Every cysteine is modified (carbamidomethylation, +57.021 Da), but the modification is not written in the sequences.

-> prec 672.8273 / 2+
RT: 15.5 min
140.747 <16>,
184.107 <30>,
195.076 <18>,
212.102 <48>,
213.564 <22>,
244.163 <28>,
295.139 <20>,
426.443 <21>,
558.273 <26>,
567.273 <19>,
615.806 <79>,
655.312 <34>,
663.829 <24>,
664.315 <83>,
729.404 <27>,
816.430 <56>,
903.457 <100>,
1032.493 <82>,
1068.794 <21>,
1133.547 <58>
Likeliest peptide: NPTESSGNTGRPK, probability 0.99
Modified residues: none
Monoisotopic mass: 1343.6430 Da
Precursor error: -2.2 ppm
Bonds covered: 7 of 12
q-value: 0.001
From protein: Metabotropic glycine receptor (Gpr158, Q8C419)
Position in protein: 791-803
Organism: Mus musculus
Stretches of unproven order: G7-R11, P12-K13
Fragment matches: {"903.457": "y9", "664.315": "parent-NH3(2+)", "1032.493": "y10", "615.806": "y12(2+)", "1133.547": "y11", "816.430": "y8", "212.102": "b2", "184.107": "a2", "244.163": "y2", "729.404": "y7", "558.273": "y11-H2O(2+)", "663.829": "parent-H2O(2+)", "295.139": "b3-H2O", "567.273": "y11(2+)", "195.076": "b2-NH3"}

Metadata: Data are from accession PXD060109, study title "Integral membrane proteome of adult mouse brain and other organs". The sample was taken from Mus musculus. Digestion of the proteins employed trypsin.